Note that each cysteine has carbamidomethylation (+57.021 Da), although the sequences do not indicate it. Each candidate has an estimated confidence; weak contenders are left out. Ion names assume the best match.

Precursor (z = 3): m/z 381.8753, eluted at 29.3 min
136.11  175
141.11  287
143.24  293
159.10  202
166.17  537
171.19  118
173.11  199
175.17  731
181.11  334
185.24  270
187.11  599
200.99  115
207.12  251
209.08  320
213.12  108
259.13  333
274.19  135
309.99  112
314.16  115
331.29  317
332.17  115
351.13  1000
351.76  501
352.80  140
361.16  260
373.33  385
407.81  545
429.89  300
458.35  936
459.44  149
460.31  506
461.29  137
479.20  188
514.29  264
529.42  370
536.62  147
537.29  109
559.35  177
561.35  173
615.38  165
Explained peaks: 175.17 y1+; 331.29 y2+; 166.17 y2++; 373.33 y6++; 429.89 y7++; 479.20 y8++; 187.11 b2+; 159.10 a2+
What it could be:
#1 ADVILDADRR (confidence 0.99)
Molecular formula: C47H82N16O17; Calculated mass: 1142.6044 Da; Intensity explained: 27%; Bonds covered: 5 of 9; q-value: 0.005; Source protein: Glycine--tRNA ligase beta subunit (glyS, B7KUK7); Position in protein: 215-224; Taxon: Methylorubrum extorquens

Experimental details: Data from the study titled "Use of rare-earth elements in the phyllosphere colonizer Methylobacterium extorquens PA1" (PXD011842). The sample was prepared from Methylorubrum extorquens PA1. Sample conditions: strain: PA1; material: bacterial cells. The peptides result from digestion with trypsin. Acquisition: HCD on Orbitrap Fusion. Fragment masses are of low resolution, good to about 0.5 m/z.